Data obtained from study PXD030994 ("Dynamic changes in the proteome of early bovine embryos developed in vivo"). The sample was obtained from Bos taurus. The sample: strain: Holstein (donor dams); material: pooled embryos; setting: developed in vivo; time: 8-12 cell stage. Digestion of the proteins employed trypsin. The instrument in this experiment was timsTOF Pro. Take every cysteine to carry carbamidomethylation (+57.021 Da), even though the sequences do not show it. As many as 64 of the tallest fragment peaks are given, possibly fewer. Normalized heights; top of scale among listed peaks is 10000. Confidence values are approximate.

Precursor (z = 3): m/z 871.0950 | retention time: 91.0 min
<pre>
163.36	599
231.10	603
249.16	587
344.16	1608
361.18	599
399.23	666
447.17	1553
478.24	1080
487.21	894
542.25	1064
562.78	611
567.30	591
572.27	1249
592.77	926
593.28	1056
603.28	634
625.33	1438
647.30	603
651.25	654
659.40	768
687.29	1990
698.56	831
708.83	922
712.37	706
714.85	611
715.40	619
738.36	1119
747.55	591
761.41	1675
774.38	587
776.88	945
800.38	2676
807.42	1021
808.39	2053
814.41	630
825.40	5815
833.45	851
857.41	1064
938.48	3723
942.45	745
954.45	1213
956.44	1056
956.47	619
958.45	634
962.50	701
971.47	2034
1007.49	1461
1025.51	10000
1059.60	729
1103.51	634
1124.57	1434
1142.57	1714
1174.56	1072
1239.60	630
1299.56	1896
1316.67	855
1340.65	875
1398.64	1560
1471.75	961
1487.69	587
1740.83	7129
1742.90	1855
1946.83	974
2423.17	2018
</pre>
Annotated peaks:
- y4, 478.24
- y6, 738.36
- y7, 825.40
- y8, 938.48
- y9, 1025.51
- y10, 1124.57
- y11, 1239.60
- y12, 1340.65
- b8, 857.41
- b11, 1142.57
- b14, 1487.69
- y9-H2O, 1007.49
- y14-H2O^2+, 776.88
- y22-H2O, 2423.17
- int(PVM(+15.99)), 344.16
- int(TETD), 447.17
- int(PVM(+15.99)LD), 572.27
- int(PVM(+15.99)LDD), 687.29
Peptide candidates: {"AVPVM(+15.99)LDDLATETDVSLSM(+15.99)LTETK": 0.90}
Modifications: oxidation on M5 and oxidation on M19
Molecular formula: C110H187N25O43S2
Monoisotopic mass: 2610.2656 Da
Mass error: -0.9 ppm
Matched intensity: 43%
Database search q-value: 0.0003
Species: Bos taurus